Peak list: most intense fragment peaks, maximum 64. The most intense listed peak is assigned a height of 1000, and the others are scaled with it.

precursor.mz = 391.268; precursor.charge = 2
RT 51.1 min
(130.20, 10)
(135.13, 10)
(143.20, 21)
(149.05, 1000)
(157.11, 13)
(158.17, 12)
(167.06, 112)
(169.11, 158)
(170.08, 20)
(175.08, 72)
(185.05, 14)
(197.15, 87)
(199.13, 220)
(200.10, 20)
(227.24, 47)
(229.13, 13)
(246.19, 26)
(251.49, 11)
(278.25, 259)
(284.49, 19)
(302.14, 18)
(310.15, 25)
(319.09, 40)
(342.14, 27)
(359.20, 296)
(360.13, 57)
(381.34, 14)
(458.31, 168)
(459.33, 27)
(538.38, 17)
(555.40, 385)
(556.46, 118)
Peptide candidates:
1) LLPVLAR, 0.99
Modified residues: none | Monoisotopic mass: 780.5222 Da | Matched intensity: 51% | Bonds covered: 5 of 6 | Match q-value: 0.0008 | Order taken from the database: none
Ions assigned: 175.08 (y1), 199.13 (a2), 227.24 (b2), 246.19 (y2), 278.25 (y5++), 342.14 (y3-NH3), 359.20 (y3), 360.13 (y3 isotope), 458.31 (y4), 459.33 (y4 isotope), 555.40 (y5), 556.46 (y5 isotope)

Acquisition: The sample was sourced from Methylorubrum extorquens PA1. Conditions of this sample: strain: PA1; material: bacterial cells; setting: in planta (Arabidopsis thaliana phyllosphere). Enzyme: trypsin. MS2 spectra: HCD, acquired on Orbitrap Fusion. Expect fragment mass errors of up to 0.5 m/z.